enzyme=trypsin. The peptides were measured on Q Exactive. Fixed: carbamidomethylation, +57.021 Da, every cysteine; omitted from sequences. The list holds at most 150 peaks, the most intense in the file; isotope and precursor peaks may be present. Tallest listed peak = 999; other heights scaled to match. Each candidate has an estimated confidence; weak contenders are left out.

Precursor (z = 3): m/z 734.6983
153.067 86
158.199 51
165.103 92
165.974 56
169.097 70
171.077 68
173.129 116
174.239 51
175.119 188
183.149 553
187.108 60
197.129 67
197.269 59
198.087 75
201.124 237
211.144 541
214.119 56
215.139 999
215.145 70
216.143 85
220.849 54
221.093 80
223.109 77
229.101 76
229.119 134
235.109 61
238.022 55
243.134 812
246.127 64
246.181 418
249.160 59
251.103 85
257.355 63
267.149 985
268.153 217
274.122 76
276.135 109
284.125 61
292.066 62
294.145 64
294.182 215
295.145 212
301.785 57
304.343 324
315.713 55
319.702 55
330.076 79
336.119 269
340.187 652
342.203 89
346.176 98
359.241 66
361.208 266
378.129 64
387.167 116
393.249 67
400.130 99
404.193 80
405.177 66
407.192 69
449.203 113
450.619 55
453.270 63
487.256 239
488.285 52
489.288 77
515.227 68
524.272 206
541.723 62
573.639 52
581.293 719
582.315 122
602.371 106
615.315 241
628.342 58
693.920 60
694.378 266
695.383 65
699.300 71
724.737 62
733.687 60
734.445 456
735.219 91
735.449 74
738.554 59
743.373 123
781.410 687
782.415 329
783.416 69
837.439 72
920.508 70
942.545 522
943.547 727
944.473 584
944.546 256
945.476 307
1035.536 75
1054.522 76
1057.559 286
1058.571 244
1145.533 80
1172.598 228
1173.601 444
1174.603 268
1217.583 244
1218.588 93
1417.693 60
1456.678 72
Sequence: LEPLEFQQCLYSLGYDVK
Reliability: near certain, 99%
Formula: C101H152N22O31S
Error: +0.7 ppm
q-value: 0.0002
Observed mass: 2201.073 Da
Fragment matches: 215.139 a_2; 216.143 a_2 M+1; 243.134 b_2; 246.181 y_2; 336.119 internal-GYD; 340.187 b_3; 361.208 y_3; 387.167 internal-EFQ-H2O; 404.193 internal-FQQ; 405.177 internal-EFQ; 449.203 internal-LGYD; 453.270 b_4; 487.256 internal-PLEF; 524.272 y_4; 581.293 y_5; 582.315 b_5; 615.315 internal-PLEFQ; 694.378 y_6; 695.383 y_6 M+1; 743.373 internal-PLEFQQ; 781.410 y_7; 782.415 y_7 M+1; 783.416 y_7 M+2; 944.473 y_8; 945.476 y_8 M+1; 1057.559 y_9; 1058.571 y_9 M+1; 1145.533 b_9; 1217.583 y_10; 1218.588 y_10 M+1; 1456.678 y_12-NH3